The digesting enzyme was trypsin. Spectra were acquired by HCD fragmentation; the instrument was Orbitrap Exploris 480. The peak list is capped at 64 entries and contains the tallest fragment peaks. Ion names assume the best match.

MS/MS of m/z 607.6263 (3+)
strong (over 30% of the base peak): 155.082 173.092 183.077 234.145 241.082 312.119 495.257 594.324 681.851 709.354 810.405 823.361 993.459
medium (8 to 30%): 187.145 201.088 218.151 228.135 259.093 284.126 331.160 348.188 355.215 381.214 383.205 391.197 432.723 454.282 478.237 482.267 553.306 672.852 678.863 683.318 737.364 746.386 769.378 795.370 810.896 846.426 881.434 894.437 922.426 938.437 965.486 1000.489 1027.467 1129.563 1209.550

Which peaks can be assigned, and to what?
* 234.145 = y2 +SK
* 348.188 = y3 +N
* 495.257 = y4 +F
* 594.324 = y5 +V
* 709.354 = y6 +D
* 810.405 = y7 +T
* 881.434 = y8 +A
* 681.851 = y12(2+)
* 746.386 = y13(2+) +E
* 810.896 = y14(2+) +E
* 846.426 = y15(2+) +A
* 201.088 = b2 +EA
* 331.160 = y3-NH3
* 478.237 = y4-NH3
* 672.852 = y12-H2O(2+)
* 737.364 = y13-H2O(2+)
* 183.077 = b2-H2O
* 312.119 = b3-H2O
* 823.361 = b7-H2O
* 922.426 = b8-H2O
* 993.459 = b9-H2O
* 1209.550 = b11-H2O
* 173.092 = a2
* 241.082 = internal EE-H2O
* 259.093 = internal EE
* 383.205 = internal EPR
* 553.306 = internal PREVA

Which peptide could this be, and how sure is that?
{"EAEEPREVATDVFNSK": "99%"}

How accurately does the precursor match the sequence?
theoretical_mz=607.6269; error=-1.0 ppm.

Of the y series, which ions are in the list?
y2, y3, y4, y5, y6, y7, y8, y12, y13, y14 and y15.

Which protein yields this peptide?
Tumor necrosis factor alpha-induced protein 8 (Tnfaip8, Q921Z5), residues 4 to 19.